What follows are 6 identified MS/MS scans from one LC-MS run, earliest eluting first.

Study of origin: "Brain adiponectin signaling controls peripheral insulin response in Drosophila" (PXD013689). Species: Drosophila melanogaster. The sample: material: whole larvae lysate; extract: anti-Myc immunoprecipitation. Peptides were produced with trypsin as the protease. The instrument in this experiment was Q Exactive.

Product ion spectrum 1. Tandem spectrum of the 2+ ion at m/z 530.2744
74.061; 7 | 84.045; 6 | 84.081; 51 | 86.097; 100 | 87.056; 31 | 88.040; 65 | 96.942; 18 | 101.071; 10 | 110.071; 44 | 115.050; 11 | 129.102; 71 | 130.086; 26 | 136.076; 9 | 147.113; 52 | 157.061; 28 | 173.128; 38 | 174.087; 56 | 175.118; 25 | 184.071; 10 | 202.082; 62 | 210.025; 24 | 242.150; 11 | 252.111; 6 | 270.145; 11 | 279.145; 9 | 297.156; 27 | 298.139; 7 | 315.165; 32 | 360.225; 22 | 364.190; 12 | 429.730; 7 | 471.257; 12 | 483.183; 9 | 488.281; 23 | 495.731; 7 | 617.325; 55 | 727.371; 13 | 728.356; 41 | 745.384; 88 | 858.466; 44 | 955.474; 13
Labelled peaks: [(147.113, "y1"), (360.225, "y3"), (488.281, "y4"), (617.325, "y5"), (745.384, "y6"), (858.466, "y7"), (202.082, "b2"), (315.165, "b3"), (129.102, "y1-H2O"), (130.086, "y1-NH3"), (471.257, "y4-NH3"), (727.371, "y6-H2O"), (728.356, "y6-NH3"), (364.190, "y6-H2O²⁺"), (184.071, "b2-H2O"), (297.156, "b3-H2O"), (298.139, "b3-NH3"), (87.056, "a1"), (174.087, "a2"), (242.150, "int. LQ"), (84.045, "imm E-H2O"), (84.081, "imm K-NH3"), (86.097, "imm L/I"), (101.071, "imm Q")]
Peptide candidates:
1) NSLQEQNVK [0.99]
PTMs: none
Formula: C43H74N14O17
Backbone bonds with an ion: 6 of 8
Order not fixed by the main ion series: N1-S2, N7-V8

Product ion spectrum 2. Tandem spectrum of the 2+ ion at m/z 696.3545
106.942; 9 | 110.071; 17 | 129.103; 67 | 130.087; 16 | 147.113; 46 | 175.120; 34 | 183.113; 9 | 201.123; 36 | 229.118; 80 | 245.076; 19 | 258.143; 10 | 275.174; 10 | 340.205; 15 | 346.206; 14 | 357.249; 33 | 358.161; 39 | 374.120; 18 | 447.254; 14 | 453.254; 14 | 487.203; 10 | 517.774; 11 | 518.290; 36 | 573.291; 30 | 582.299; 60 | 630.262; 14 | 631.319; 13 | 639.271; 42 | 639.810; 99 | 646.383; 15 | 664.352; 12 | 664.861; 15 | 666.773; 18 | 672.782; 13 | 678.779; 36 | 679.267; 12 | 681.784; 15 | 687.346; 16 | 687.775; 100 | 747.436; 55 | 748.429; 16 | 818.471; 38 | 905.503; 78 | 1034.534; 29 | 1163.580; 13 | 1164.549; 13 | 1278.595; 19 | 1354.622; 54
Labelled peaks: [(147.113, "y1"), (275.174, "y2"), (346.206, "y3"), (447.254, "y4"), (518.290, "y5"), (646.383, "y6"), (747.436, "y7"), (818.471, "y8"), (905.503, "y9"), (453.254, "y9²⁺"), (1034.534, "y10"), (517.774, "y10²⁺"), (1163.580, "y11"), (582.299, "y11²⁺"), (1278.595, "y12"), (639.810, "y12²⁺"), (229.118, "b2"), (358.161, "b3"), (487.203, "b4"), (129.103, "y1-H2O"), (130.087, "y1-NH3"), (258.143, "y2-NH3"), (573.291, "y11-H2O²⁺"), (201.123, "a2"), (687.346, "precursor-H2O²⁺"), (245.076, "int. DE"), (374.120, "int. DEE")]
Peptide candidates:
1) IDEESATKATAQK [0.99]
PTMs: none
Formula: C57H98N16O24
Backbone bonds with an ion: 12 of 12
Order not fixed by the main ion series: none

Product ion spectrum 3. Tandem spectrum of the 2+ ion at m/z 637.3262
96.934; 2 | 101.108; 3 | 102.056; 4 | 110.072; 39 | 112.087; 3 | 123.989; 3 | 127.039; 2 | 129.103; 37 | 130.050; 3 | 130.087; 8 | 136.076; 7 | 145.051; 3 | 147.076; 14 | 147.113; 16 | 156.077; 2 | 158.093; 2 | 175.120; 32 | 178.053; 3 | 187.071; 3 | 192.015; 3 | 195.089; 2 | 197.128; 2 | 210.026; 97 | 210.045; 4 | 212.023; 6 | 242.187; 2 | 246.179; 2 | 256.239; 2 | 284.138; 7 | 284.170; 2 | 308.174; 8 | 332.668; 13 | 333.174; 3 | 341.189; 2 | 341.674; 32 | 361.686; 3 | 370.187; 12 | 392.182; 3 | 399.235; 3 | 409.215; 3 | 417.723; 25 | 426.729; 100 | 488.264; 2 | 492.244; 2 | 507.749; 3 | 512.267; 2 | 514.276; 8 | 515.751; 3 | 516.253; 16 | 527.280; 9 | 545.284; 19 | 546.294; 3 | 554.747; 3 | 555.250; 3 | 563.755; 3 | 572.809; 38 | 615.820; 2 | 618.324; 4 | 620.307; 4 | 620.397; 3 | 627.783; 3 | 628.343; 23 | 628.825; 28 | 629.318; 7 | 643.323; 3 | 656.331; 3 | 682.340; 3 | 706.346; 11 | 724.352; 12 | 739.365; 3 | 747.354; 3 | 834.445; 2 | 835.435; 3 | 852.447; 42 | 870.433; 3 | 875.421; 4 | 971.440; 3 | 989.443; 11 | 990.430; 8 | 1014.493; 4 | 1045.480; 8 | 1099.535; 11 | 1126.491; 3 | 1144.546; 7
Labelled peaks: [(175.120, "y1"), (618.324, "y5"), (747.354, "y6"), (875.421, "y7"), (572.809, "y9²⁺"), (399.235, "b3"), (656.331, "b5"), (1099.535, "b9"), (158.093, "y1-NH3"), (1014.493, "y8-NH3"), (507.749, "y8-NH3²⁺"), (102.056, "a1"), (628.343, "a5"), (628.825, "precursor-NH3²⁺"), (112.087, "imm R-NH3")]
Peptide candidates:
1) ELRQEVNTER [0.95]
PTMs: none
Formula: C51H88N18O20
Backbone bonds with an ion: 5 of 9
Order not fixed by the main ion series: L2-R3, V6-E9

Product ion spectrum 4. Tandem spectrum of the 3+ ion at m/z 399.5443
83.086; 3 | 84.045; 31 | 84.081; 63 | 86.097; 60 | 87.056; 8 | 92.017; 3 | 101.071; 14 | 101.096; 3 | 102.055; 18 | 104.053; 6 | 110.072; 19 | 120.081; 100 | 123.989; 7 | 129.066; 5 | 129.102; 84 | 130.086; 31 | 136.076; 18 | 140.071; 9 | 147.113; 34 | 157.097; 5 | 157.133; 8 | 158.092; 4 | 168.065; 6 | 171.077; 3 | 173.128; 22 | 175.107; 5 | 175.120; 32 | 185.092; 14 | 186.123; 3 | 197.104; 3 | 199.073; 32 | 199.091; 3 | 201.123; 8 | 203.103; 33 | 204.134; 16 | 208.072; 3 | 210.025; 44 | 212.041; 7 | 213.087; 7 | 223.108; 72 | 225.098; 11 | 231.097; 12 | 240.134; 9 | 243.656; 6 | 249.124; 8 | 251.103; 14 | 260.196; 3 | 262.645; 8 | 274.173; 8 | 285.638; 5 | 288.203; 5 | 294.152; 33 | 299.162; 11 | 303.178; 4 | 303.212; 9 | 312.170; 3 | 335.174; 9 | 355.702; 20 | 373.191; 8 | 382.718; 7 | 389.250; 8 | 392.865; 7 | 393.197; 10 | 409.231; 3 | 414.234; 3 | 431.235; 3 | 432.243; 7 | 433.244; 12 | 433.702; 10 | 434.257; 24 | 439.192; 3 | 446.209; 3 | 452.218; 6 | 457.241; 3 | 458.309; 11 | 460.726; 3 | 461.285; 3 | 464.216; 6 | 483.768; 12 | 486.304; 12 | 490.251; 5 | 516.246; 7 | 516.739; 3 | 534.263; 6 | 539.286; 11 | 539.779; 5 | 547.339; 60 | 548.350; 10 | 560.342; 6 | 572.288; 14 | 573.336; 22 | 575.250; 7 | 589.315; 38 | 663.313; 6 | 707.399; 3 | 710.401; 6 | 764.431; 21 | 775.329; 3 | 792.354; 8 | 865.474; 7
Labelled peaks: [(147.113, "y1"), (432.243, "y4"), (560.342, "y5"), (707.399, "y6"), (764.431, "y7"), (382.718, "y7²⁺"), (865.474, "y8"), (433.244, "y8²⁺"), (483.768, "y9²⁺"), (231.097, "b2"), (129.102, "y1-H2O"), (130.086, "y1-NH3"), (414.234, "y4-H2O"), (539.286, "y10-H2O²⁺"), (539.779, "y10-NH3²⁺"), (213.087, "b2-H2O"), (203.103, "a2"), (84.045, "imm E-H2O"), (84.081, "imm K-NH3"), (102.055, "imm E"), (120.081, "imm F")]
Peptide candidates:
1) TETTGFKEGVK [0.98]
PTMs: none
Formula: C52H85N13O19
Backbone bonds with an ion: 7 of 10
Order not fixed by the main ion series: T1-E2, E8-V10

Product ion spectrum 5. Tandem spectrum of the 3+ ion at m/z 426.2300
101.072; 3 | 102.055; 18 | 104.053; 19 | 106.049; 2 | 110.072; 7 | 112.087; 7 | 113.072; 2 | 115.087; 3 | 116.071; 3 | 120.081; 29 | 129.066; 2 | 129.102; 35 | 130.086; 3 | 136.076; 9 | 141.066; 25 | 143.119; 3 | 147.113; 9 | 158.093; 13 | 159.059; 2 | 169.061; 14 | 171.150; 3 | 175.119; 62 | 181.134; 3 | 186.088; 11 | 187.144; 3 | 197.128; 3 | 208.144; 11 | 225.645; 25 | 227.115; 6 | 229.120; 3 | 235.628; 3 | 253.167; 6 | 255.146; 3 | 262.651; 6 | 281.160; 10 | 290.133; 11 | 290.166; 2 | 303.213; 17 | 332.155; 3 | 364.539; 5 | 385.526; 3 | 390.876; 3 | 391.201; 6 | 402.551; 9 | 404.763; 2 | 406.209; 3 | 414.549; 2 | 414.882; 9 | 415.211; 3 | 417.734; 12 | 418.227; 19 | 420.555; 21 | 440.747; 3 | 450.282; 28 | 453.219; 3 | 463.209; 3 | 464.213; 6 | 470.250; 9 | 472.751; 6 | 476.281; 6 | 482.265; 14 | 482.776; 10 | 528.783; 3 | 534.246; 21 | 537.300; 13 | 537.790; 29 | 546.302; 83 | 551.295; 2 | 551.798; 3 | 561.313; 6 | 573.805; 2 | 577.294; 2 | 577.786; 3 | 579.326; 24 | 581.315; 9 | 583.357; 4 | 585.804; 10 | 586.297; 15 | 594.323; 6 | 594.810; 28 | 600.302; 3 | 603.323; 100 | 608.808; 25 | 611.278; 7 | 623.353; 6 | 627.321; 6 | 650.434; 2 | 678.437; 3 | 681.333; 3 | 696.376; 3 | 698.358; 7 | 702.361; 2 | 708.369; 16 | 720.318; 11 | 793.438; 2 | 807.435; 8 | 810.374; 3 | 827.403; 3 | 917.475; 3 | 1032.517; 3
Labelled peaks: [(175.119, "y1"), (303.213, "y2"), (450.282, "y3"), (225.645, "y3²⁺"), (579.326, "y4"), (290.166, "y4²⁺"), (708.369, "y5"), (807.435, "y6"), (546.302, "y8²⁺"), (364.539, "y8³⁺"), (603.323, "y9²⁺"), (402.551, "y9³⁺"), (186.088, "b2"), (470.250, "b4"), (235.628, "b4²⁺"), (698.358, "b6"), (827.403, "b7"), (561.313, "y4-H2O"), (281.160, "y4-H2O²⁺"), (537.300, "y8-H2O²⁺"), (537.790, "y8-NH3²⁺"), (594.323, "y9-H2O²⁺"), (594.810, "y9-NH3²⁺"), (169.061, "b2-NH3"), (453.219, "b4-NH3"), (227.115, "b4-NH3²⁺"), (681.333, "b6-NH3"), (810.374, "b7-NH3"), (158.093, "a2"), (420.555, "precursor-NH3³⁺"), (229.120, "int. VE"), (101.072, "imm Q"), (102.055, "imm E"), (112.087, "imm R-NH3"), (120.081, "imm F")]
Peptide candidates:
1) ANQRVEEFKR [0.99]
PTMs: none
Formula: C54H89N19O17
Backbone bonds with an ion: 8 of 9
Order not fixed by the main ion series: Q3-R4

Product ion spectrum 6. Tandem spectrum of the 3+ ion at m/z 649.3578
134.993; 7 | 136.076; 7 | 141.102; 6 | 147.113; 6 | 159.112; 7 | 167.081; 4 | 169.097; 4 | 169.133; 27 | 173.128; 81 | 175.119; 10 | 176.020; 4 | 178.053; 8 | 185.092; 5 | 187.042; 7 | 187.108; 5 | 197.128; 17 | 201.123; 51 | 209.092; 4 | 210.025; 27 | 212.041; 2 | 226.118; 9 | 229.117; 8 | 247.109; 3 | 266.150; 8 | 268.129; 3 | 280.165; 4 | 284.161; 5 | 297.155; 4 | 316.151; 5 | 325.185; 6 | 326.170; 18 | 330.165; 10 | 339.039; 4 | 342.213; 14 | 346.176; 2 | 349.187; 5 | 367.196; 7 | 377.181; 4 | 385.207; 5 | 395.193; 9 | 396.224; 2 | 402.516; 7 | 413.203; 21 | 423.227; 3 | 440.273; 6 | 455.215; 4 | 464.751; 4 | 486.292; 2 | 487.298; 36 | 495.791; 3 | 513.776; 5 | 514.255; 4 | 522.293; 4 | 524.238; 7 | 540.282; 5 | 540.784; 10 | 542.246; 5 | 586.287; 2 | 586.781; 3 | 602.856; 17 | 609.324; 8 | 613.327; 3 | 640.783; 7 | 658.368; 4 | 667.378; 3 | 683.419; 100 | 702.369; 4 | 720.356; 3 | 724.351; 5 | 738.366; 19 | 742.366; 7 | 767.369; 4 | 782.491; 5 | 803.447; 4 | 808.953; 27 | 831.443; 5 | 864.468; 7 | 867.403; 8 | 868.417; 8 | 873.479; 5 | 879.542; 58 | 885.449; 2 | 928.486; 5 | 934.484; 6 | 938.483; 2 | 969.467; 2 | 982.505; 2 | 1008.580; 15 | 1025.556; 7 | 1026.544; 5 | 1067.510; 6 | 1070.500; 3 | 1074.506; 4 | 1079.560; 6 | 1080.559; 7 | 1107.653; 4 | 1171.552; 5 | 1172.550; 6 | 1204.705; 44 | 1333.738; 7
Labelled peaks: [(175.119, "y1"), (487.298, "y4"), (683.419, "y6"), (342.213, "y6²⁺"), (782.491, "y7"), (879.542, "y8"), (440.273, "y8²⁺"), (1008.580, "y9"), (1107.653, "y10"), (1204.705, "y11"), (602.856, "y11²⁺"), (1333.738, "y12"), (667.378, "y12²⁺"), (808.953, "y15²⁺"), (873.479, "y16²⁺"), (201.123, "b2"), (330.165, "b3"), (514.255, "b5"), (742.366, "b7"), (938.483, "b9"), (495.791, "y9-H2O²⁺"), (658.368, "y12-H2O²⁺"), (864.468, "y16-H2O²⁺"), (724.351, "b7-H2O"), (173.128, "a2"), (159.112, "int. SV-CO"), (167.081, "int. PS-H2O"), (169.097, "int. SV-H2O"), (169.133, "int. PV-CO"), (185.092, "int. PS"), (187.108, "int. SV"), (197.128, "int. PV"), (229.117, "int. VE"), (266.150, "int. PSV-H2O"), (284.161, "int. PSV"), (316.151, "int. SVE"), (326.170, "int. VEP"), (413.203, "int. VEPS"), (423.227, "int. PVEP"), (455.215, "int. EPVE"), (522.293, "int. PVEPV"), (609.324, "int. PSVEPV")]
Peptide candidates:
1) TVEPSVEPVEPVPVPSKR [0.99]
PTMs: none
Formula: C87H144N22O28
Backbone bonds with an ion: 12 of 17
Order not fixed by the main ion series: T1-V2, P4-S5, P13-V14, P15-K17